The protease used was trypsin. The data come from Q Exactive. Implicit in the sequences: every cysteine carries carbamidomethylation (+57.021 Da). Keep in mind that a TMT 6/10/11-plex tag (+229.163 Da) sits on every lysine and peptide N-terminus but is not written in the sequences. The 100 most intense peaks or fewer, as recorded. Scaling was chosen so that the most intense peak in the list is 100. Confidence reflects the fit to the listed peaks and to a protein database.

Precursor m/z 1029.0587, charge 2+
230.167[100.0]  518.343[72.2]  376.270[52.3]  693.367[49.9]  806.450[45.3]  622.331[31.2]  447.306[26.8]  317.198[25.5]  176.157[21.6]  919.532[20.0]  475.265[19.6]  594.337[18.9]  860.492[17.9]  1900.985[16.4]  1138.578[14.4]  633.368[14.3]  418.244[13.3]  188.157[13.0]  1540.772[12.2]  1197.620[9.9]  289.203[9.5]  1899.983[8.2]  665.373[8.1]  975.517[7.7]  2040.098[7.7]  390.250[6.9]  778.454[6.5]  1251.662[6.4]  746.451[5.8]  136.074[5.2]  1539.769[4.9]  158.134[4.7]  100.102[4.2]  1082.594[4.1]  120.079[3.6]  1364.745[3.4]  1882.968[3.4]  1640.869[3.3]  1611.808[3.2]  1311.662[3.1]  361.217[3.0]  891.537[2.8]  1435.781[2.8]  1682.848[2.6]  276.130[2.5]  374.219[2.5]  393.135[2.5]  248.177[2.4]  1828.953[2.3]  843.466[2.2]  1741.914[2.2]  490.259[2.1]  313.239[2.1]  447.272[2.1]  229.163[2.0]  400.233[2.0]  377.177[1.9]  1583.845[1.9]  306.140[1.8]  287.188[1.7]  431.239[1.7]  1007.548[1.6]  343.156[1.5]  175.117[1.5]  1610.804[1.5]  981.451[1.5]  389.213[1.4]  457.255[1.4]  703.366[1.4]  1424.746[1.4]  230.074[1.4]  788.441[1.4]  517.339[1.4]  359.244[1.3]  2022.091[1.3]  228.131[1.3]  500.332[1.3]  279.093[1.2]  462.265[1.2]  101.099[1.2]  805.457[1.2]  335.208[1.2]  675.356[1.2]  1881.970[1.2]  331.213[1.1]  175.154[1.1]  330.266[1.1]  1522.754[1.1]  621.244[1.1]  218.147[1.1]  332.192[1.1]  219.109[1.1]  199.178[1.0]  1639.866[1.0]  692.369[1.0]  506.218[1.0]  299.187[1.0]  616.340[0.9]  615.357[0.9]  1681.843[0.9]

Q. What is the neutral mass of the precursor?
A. 2056.103 Da [(m/z − 1.00728) × 2].

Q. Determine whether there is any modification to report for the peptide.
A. No.

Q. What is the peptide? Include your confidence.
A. STGFALIYDNLDAAK
Probability: 90%

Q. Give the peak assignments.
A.
120.079 F immonium
136.074 Y immonium
219.109 internal-FA
228.131 internal-NL
230.074 internal-DN
230.167 intact tag
276.130 internal-GFA
279.093 internal-YD
289.203 a1
306.140 internal-TGF
317.198 b1
332.192 internal-FAL
343.156 internal-DNL
359.244 y1-NH3
376.270 y1
377.177 internal-TGFA
389.213 internal-GFAL
390.250 a2
393.135 internal-YDN
400.233 b2-H2O
418.244 b2
447.272 a3
447.306 y2
457.255 b3-H2O
475.265 b3
500.332 y3-H2O
506.218 internal-IYDN
518.343 y3
594.337 a4
615.357 y4-H2O
616.340 y4-NH3
622.331 b4
633.368 y4
665.373 a5
675.356 b5-H2O
693.367 b5
746.451 y5
778.454 a6
788.441 b6-H2O
806.450 b6
843.466 y6-NH3
860.492 y6
891.537 a7
919.532 b7
975.517 y7
1082.594 b8
1138.578 y8
1197.620 b9
1251.662 y9
1311.662 b10
1364.745 y10
1424.746 b11
1435.781 y11
1522.754 b12-NH3
1539.769 b12
1610.804 b13
1639.866 y13
1681.843 b14

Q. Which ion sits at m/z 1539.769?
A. The peak at m/z 1539.769 comes from b12, that is, the first 12 residues (STGFALIYDNLD), charge 1+.

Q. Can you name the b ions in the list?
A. b1, b2, b3, b4, b5, b6, b7, b8, b9, b10, b11, b12, b13 and b14.

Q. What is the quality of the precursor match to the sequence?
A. A theoretical m/z of 1029.0696 puts the error at -10.6 ppm.

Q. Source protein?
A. 40S ribosomal protein S24 (NEMVEDRAFT_v1g244934, A7SFM1), residues 70 to 84.